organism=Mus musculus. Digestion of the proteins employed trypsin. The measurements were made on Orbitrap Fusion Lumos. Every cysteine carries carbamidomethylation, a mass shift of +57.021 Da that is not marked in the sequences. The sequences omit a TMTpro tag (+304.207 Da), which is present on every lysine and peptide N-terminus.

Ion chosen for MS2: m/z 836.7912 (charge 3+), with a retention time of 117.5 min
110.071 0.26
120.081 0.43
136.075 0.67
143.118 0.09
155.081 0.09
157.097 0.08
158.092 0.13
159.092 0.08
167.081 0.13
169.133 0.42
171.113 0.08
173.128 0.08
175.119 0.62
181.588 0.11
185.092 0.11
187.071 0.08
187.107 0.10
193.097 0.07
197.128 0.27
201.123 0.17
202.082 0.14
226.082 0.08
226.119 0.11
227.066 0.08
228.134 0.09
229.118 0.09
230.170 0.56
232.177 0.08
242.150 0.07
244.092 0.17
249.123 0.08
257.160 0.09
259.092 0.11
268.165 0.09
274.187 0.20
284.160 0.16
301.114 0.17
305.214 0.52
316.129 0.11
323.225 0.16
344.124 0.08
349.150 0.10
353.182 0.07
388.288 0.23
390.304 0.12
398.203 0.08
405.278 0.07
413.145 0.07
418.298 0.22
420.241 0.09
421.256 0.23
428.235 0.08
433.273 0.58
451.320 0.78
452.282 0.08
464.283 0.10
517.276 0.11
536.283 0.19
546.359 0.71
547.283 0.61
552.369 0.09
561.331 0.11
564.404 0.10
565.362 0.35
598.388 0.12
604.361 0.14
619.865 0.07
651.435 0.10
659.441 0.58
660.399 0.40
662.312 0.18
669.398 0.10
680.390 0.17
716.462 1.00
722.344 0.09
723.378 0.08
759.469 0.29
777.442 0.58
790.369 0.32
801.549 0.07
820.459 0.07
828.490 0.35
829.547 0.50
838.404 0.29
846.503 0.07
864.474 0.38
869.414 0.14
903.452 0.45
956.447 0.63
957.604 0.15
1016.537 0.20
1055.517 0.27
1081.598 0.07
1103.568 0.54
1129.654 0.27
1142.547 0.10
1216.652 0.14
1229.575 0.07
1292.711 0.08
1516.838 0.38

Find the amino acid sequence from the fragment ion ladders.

Precursor m/z 836.7912, charge 3+, neutral mass 2507.352 Da.

y fragments, read from the C-terminus, starting with one water and one proton (19.018):
y1 175.119: +156.101 = R
y2 274.187: +99.068 = V
y? 547.283: +273.096 = a mass that would fit C(+57.02) + L/I, or S + W
y? 662.312: +115.029 = D
y? 790.369: +128.057 = Q
y? 903.452: +113.083 = L/I
y? 1016.537: +113.085 = L/I
y? 1103.568: +87.031 = S
y? 1216.652: +113.084 = L/I
Beyond the last y ion, up to the whole peptide (MH+): 1291.71 = a gap, not read here

The b series is read from the N-terminus and starts from a proton (1.007):
b1 433.273: +432.266 = Q with the terminal +304.21
b2 546.359: +113.086 = L/I
b3 659.441: +113.082 = L/I
b4 716.462: +57.021 = G
b5 829.547: +113.085 = L/I
b6 957.604: +128.057 = Q
b8 1129.654: +172.050 = a mass that would fit D + G
b9 1292.711: +163.057 = Y

The steps fix QLLGLQ(172.050 Da)YLSLLQD(273.096 Da)VR, where a mass stands for residues that they leave open. Any L could be I.

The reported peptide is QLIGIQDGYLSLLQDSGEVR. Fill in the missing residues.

DG weighs 172.048, for the gap of 172.050.
SGE weighs 273.096, for the gap of 273.096.
Its calculated mass is 2507.356 Da, and the precursor gives 2507.352.

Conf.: 0.99
Fragment assignments: 136.075: Y immonium, 158.092: y1-NH3, 175.119: y1, 257.160: y2-NH3, 274.187: y2, 301.114: internal-QDG, 305.214: whole tag, 405.278: a1, 433.273: b1, 546.359: b2, 547.283: y5, 659.441: b3, 662.312: y6, 716.462: b4, 790.369: y7, 801.549: a5, 829.547: b5, 903.452: y8, 957.604: b6, 1016.537: y9, 1103.568: y10, 1129.654: b8, 1216.652: y11, 1292.711: b9